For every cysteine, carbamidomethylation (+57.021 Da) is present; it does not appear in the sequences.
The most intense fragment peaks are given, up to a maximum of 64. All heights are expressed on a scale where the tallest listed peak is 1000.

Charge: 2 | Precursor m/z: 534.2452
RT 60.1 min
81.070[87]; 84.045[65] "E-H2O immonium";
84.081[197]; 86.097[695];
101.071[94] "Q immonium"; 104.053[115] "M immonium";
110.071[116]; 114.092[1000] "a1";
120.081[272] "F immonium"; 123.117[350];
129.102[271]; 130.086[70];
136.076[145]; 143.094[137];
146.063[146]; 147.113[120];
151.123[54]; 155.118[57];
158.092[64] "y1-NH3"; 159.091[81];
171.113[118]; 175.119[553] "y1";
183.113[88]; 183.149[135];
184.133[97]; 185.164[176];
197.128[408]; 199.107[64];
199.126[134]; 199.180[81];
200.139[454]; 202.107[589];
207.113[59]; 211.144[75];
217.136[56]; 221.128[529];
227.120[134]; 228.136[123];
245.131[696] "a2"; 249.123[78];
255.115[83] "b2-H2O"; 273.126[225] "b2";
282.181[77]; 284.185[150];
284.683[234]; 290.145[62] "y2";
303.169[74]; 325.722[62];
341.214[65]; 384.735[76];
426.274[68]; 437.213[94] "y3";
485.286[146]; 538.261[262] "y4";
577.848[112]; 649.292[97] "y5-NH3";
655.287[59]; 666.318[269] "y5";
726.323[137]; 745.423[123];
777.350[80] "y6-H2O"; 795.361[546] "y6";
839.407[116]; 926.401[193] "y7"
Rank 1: [Acetyl]-VMEQTFDR, probability 0.80
Neutral mass: 1066.476 Da

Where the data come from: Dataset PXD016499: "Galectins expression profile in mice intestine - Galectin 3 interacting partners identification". Derived from Mus musculus. The sample: strain: C57BL/6; material: jejunum enterocytes. Proteolysis was carried out with trypsin. The method of fragmentation was HCD.